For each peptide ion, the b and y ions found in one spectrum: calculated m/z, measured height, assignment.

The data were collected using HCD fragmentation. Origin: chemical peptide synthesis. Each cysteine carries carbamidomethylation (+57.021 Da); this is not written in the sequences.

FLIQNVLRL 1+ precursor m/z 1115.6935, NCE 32
<peaks>
261.160 -> 100 [b2]
288.203 -> 22 [y2]
374.244 -> 35 [b3]
401.287 -> 27 [y3]
500.355 -> 23 [y4]
502.302 -> 33 [b4]
614.398 -> 14 [y5]
616.345 -> 76 [b5]
715.414 -> 86 [b6]
742.457 -> 17 [y6]
828.498 -> 17 [b7]
855.541 -> 12 [y7]
984.599 -> 95 [b8]
</peaks>

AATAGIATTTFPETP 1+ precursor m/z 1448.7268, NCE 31
<peaks>
217.118 -> 28 [y2]
372.188 -> 55 [b5]
443.214 -> 100 [y4]
485.272 -> 65 [b6]
556.309 -> 45 [b7]
657.357 -> 56 [b8]
</peaks>

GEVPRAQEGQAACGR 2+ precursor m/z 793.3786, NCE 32
<peaks>
187.071 -> 9 [b2]
286.140 -> 2 [b3]
463.208 -> 3 [y4]
539.294 -> 3 [b5]
650.812 -> 22 [y12++]
700.347 -> 100 [y13++]
719.325 -> 17 [y7]
848.368 -> 5 [y8]
867.432 -> 9 [b8]
1047.464 -> 14 [y10]
1194.586 -> 9 [b12]
</peaks>

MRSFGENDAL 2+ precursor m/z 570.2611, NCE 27
<peaks>
132.102 -> 30 [y1]
203.139 -> 21 [y2]
288.149 -> 8 [b2]
290.139 -> 1 [b5++]
318.166 -> 2 [y3]
354.660 -> 3 [b6++]
375.181 -> 3 [b3]
411.682 -> 11 [b7++]
432.209 -> 1 [y4]
469.195 -> 100 [b8++]
504.714 -> 16 [b9++]
522.249 -> 17 [b4]
561.251 -> 4 [y5]
579.271 -> 10 [b5]
618.273 -> 1 [y6]
708.313 -> 33 [b6]
765.341 -> 1 [y7]
822.356 -> 17 [b7]
852.373 -> 1 [y8]
937.383 -> 86 [b8]
1008.420 -> 56 [b9]
</peaks>

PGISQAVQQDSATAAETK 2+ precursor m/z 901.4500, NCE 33
<peaks>
147.113 -> 31 [y1]
155.081 -> 100 [b2]
248.160 -> 81 [y2]
268.166 -> 49 [b3]
355.198 -> 38 [b4]
377.203 -> 29 [y3]
448.240 -> 55 [y4]
483.256 -> 33 [b5]
519.277 -> 46 [y5]
554.293 -> 67 [b6]
620.325 -> 34 [y6]
653.362 -> 56 [b7]
691.362 -> 19 [y7]
778.394 -> 40 [y8]
781.420 -> 23 [b8]
893.421 -> 65 [y9]
1021.480 -> 34 [y10]
1024.506 -> 13 [b10]
1149.538 -> 57 [y11]
1248.607 -> 40 [y12]
1319.644 -> 36 [y13]
1534.734 -> 14 [y15]
</peaks>

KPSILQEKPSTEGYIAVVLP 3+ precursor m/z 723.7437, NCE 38
<peaks>
116.071 -> 100 [y1]
226.155 -> 13 [b2]
229.155 -> 29 [y2]
313.187 -> 4 [b3]
426.271 -> 8 [b4]
539.355 -> 14 [b5]
667.414 -> 9 [b6]
698.378 -> 15 [b13++]
779.909 -> 46 [b14++]
796.456 -> 18 [b7]
815.938 -> 8 [y15++]
836.451 -> 22 [b15++]
871.970 -> 21 [b16++]
872.480 -> 18 [y16++]
921.504 -> 6 [b17++]
924.551 -> 14 [b8]
</peaks>

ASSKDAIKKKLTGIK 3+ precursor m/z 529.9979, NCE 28
<peaks>
147.113 -> 46 [y1]
159.076 -> 22 [b2]
246.108 -> 1 [b3]
260.197 -> 5 [y2]
317.218 -> 5 [y3]
330.226 -> 3 [y6++]
374.203 -> 3 [b4]
394.274 -> 33 [y7++]
418.266 -> 9 [y4]
458.321 -> 17 [y8++]
465.274 -> 27 [b9++]
489.230 -> 20 [b5]
514.863 -> 2 [y9++]
529.322 -> 29 [b10++]
531.350 -> 24 [y5]
550.382 -> 41 [y10++]
560.267 -> 13 [b6]
585.864 -> 8 [b11++]
607.895 -> 50 [y11++]
636.388 -> 6 [b12++]
659.445 -> 36 [y6]
664.898 -> 11 [b13++]
671.943 -> 26 [y12++]
673.352 -> 29 [b7]
715.459 -> 100 [y13++]
721.440 -> 97 [b14++]
758.975 -> 33 [y14++]
787.540 -> 24 [y7]
801.446 -> 10 [b8]
915.635 -> 5 [y8]
</peaks>

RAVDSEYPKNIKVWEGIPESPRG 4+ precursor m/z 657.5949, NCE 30
<peaks>
321.664 -> 25 [y6++]
329.193 -> 1 [y3]
416.225 -> 7 [y4]
442.241 -> 5 [b4]
523.767 -> 1 [b9++]
529.273 -> 1 [b5]
545.268 -> 9 [y5]
562.970 -> 2 [b14+++]
580.788 -> 1 [b10++]
603.000 -> 1 [y16+++]
605.984 -> 3 [b15+++]
637.330 -> 3 [b11++]
642.321 -> 62 [y6]
657.355 -> 100 [y17+++]
662.686 -> 6 [b17+++]
701.378 -> 3 [b12++]
750.912 -> 4 [b13++]
755.405 -> 2 [y7]
791.423 -> 2 [y14++]
812.426 -> 8 [y8]
821.379 -> 11 [b7]
843.952 -> 2 [b14++]
903.997 -> 3 [y16++]
936.984 -> 6 [b16++]
941.469 -> 3 [y9]
993.526 -> 5 [b17++]
1127.548 -> 2 [y10]
</peaks>

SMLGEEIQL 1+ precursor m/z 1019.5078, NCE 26
<peaks>
219.080 -> 6 [b2]
260.160 -> 19 [y2]
332.164 -> 10 [b3]
373.245 -> 11 [y3]
389.185 -> 6 [b4]
502.287 -> 7 [y4]
518.228 -> 20 [b5]
631.330 -> 6 [y5]
647.271 -> 100 [b6]
688.351 -> 6 [y6]
760.355 -> 72 [b7]
801.435 -> 19 [y7]
888.413 -> 34 [b8]
932.476 -> 1 [y8]
</peaks>

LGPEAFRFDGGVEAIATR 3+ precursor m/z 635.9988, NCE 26
<peaks>
171.113 -> 13 [b2]
175.119 -> 4 [y1]
230.648 -> 3 [y4++]
268.166 -> 4 [b3]
276.167 -> 6 [y2]
330.687 -> 3 [y6++]
347.204 -> 26 [y3]
380.222 -> 4 [y7++]
386.211 -> 2 [b7++]
397.208 -> 6 [b4]
460.288 -> 25 [y4]
468.245 -> 7 [b5]
517.259 -> 4 [b9++]
531.325 -> 39 [y5]
545.769 -> 1 [b10++]
574.280 -> 9 [b11++]
615.314 -> 4 [b6]
623.814 -> 9 [b12++]
646.341 -> 11 [y12++]
660.367 -> 55 [y6]
688.336 -> 13 [b13++]
719.875 -> 48 [y13++]
723.854 -> 11 [b14++]
755.394 -> 71 [y14++]
759.436 -> 3 [y7]
771.415 -> 3 [b7]
816.457 -> 4 [y8]
819.915 -> 41 [y15++]
868.442 -> 57 [y16++]
873.479 -> 12 [y9]
896.952 -> 100 [y17++]
918.483 -> 1 [b8]
988.506 -> 2 [y10]
1033.510 -> 3 [b9]
1090.532 -> 1 [b10]
1135.574 -> 2 [y11]
1147.553 -> 8 [b11]
1246.621 -> 6 [b12]
1446.701 -> 1 [b14]
</peaks>

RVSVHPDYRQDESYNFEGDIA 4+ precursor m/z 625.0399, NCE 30
<peaks>
203.139 -> 10 [y2]
290.172 -> 8 [b5++]
343.209 -> 3 [b3]
396.212 -> 4 [b7++]
442.277 -> 3 [b4]
523.918 -> 13 [b13+++]
578.273 -> 14 [b14+++]
579.336 -> 11 [b5]
616.287 -> 100 [b15+++]
651.298 -> 3 [y6]
665.310 -> 24 [b16+++]
677.337 -> 9 [b11++]
708.324 -> 19 [b17+++]
727.331 -> 5 [b18+++]
741.858 -> 6 [b12++]
765.674 -> 41 [b19+++]
785.374 -> 13 [b13++]
791.416 -> 5 [b7]
866.906 -> 27 [b14++]
923.927 -> 87 [b15++]
997.461 -> 18 [b16++]
</peaks>